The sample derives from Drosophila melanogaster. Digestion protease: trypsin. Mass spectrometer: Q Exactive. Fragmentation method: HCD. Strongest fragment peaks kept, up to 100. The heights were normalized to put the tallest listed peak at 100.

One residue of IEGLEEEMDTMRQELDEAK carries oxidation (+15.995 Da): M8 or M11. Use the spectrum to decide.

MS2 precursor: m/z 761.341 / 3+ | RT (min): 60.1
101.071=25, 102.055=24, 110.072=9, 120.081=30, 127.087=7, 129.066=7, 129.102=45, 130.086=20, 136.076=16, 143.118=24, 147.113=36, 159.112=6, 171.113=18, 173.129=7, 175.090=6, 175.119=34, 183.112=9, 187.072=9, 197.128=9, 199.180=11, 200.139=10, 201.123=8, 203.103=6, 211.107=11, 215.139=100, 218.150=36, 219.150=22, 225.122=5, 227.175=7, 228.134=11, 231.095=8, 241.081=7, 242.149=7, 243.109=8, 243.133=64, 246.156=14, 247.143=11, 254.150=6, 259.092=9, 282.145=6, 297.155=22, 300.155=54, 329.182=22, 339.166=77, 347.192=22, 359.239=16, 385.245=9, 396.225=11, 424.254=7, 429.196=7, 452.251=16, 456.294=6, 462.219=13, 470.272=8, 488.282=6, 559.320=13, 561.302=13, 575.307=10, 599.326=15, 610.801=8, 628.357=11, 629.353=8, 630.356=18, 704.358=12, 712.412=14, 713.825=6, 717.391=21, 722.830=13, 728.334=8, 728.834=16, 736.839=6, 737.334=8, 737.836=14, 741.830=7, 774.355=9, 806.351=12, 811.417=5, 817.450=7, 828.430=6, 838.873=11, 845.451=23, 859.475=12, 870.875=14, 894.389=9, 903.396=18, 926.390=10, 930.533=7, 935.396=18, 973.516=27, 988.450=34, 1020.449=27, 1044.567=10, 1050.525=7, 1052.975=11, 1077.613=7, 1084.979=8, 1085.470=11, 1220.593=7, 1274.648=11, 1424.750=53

A fit to y10++ at 610.801 and y10 at 1220.593 is obtained with M8 and not with M11. The modification is on M8: IEGLEEEM[Oxidation]DTMRQELDEAK.

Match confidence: 0.99
Fragment annotation:
* 215.14 = a2
* 243.13 = b2
* 300.16 = b3
* 129.10 = y1-H2O
* 147.11 = y1
* 218.15 = y2
* 988.45 = y17-CH4SO++
* 1020.45 = y17++
* 101.07 = immonium Q
* 102.06 = immonium E
* 329.18 = y3-H2O
* 347.19 = y3
* 130.09 = y1-NH3
* 935.40 = y15++
* 903.40 = y15-CH4SO++
* 870.88 = y14++
* 462.22 = y4
* 806.35 = y13++
* 1052.98 = y18-CH4SO++
* 838.87 = y14-CH4SO++
* 200.14 = y2-H2O
* 926.39 = y15-H2O++
* 575.31 = y5
* 774.36 = y13-CH4SO++
* 610.80 = y10++
* 201.12 = y2-NH3
* 1084.98 = y18++
* 741.83 = y12++
* 429.20 = internal-EGLE
* 1220.59 = y10
* 282.15 = b3-H2O
* 225.12 = b2-H2O